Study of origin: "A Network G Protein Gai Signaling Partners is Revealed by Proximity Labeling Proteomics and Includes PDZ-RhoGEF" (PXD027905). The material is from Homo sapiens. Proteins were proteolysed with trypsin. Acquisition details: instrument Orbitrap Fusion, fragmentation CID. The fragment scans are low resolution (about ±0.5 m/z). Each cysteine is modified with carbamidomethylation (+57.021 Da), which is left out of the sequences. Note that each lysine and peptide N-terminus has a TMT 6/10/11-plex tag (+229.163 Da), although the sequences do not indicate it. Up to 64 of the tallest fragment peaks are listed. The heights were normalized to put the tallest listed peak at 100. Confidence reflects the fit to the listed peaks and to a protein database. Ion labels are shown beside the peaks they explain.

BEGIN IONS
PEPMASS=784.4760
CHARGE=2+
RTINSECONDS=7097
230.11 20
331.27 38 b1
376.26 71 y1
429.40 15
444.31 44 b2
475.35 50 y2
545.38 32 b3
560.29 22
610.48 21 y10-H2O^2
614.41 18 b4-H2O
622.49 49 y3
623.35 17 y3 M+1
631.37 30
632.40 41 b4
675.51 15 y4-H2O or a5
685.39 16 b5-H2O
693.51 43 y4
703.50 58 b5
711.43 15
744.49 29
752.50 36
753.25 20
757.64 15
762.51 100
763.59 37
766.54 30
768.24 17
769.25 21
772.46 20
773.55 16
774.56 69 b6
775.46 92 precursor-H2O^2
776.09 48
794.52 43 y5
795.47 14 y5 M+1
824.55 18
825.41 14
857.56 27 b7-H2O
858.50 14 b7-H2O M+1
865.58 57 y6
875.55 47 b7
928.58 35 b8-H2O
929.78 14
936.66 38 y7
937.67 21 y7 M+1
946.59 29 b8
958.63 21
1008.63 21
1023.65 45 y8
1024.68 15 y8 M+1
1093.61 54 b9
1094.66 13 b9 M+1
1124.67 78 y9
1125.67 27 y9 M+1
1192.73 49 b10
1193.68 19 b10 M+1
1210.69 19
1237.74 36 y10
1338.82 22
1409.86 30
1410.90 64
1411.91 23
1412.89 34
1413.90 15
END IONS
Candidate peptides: {"TITSAATAFVK": "confident, 99%"}
Modified residues: only the fixed ones
Monoisotopic mass: 1566.9387 Da
Matched intensity: 63%
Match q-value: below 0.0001
Species: Homo sapiens
Stretches of unproven order: none